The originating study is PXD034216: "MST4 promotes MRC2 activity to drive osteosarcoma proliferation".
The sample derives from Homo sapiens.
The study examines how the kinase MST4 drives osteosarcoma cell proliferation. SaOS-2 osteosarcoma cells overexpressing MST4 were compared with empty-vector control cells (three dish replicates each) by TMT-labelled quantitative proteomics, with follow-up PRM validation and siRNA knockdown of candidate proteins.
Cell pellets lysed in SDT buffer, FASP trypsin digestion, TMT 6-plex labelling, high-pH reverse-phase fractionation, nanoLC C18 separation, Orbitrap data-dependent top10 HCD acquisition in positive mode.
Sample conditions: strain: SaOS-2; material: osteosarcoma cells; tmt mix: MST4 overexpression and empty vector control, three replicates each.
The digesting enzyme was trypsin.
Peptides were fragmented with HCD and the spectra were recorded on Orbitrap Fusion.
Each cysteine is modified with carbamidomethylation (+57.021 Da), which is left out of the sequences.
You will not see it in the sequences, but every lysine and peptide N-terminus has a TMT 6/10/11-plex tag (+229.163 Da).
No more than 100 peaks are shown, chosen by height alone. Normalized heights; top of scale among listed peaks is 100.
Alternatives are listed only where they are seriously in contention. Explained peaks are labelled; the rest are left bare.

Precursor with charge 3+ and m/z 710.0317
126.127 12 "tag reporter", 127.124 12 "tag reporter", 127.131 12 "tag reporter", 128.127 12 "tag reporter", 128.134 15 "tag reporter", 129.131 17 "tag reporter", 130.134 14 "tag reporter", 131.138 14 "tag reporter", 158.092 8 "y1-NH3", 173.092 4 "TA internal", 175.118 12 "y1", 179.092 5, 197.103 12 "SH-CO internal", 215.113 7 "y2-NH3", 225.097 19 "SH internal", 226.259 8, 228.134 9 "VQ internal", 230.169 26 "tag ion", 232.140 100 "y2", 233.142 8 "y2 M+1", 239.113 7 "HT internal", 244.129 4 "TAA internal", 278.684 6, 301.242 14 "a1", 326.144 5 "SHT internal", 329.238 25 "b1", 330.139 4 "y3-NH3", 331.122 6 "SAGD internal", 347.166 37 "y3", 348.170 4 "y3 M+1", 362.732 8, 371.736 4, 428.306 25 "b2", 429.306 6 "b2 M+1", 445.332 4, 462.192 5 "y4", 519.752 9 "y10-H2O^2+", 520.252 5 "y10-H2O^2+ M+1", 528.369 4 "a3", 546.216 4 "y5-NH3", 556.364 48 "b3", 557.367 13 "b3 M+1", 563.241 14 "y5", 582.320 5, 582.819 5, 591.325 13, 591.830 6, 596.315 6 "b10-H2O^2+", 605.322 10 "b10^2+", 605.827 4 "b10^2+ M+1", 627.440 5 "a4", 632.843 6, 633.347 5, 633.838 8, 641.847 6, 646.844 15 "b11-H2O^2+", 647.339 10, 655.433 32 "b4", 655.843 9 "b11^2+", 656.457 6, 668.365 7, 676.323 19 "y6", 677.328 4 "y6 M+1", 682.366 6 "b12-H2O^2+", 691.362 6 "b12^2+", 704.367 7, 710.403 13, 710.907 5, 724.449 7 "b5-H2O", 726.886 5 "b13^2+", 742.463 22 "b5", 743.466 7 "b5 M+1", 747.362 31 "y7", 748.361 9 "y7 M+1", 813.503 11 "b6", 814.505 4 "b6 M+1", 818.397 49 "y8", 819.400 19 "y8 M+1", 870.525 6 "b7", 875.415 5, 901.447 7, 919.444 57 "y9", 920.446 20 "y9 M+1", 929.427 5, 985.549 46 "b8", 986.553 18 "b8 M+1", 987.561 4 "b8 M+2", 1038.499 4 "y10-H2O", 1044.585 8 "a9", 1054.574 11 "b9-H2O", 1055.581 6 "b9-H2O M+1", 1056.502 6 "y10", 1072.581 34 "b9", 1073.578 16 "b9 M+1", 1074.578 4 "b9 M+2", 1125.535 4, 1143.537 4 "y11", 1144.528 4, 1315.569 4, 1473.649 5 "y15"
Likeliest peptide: VVQVSAGDSHTAALTDDGR
Confidence: secure, 99%
Runners-up: nothing close
Mods: only the fixed ones
Calculated monoisotopic mass: 2127.0759 Da
Bond coverage: 18 of 18
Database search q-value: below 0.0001
Protein match: Regulator of chromosome condensation (RCC1, P18754)